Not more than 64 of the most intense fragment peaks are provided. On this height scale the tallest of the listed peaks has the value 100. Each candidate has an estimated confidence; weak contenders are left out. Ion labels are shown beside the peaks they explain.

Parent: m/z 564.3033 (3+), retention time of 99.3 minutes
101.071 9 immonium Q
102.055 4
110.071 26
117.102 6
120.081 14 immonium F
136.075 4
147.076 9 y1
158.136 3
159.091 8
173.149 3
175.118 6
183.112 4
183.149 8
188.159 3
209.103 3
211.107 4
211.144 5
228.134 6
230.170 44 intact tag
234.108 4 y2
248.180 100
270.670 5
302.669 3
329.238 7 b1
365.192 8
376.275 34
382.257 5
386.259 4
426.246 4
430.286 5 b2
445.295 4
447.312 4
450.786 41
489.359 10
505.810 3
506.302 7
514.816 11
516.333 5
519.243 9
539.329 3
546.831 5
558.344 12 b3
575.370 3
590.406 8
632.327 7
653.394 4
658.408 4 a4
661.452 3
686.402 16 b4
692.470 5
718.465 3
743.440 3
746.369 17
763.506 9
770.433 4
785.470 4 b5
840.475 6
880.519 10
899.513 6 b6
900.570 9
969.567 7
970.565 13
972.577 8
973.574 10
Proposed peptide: (tmt)-VTQQVNPIFSNSQ
Certainty: very likely, 90%
Calculated mass: 1689.8889 Da; Share of listed intensity explained: 21%; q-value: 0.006; Protein match: GMP reductase 2 (Gmpr2, Q99L27); Protein's organism: Mus musculus; Neutral mass: 1689.888 Da; Order not fixed by the main ion series: P7-N11

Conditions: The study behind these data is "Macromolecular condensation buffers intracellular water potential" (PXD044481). Biological source: Mus musculus. Primary mouse lung fibroblasts were adapted for two weeks to different temperatures and medium osmolarities to study proteome and phosphoproteome adaptation to changes in water potential. Ten samples (five conditions in duplicate) were TMT-labelled, pooled and fractionated. Conditions of this sample: material: primary lung fibroblasts; tmt channels: control, hypoosmotic, hyperosmotic, low temperature, high temperature (duplicates) mixed in one run. The proteins underwent trypsin digestion. Instrument: Q Exactive (fragmentation by HCD).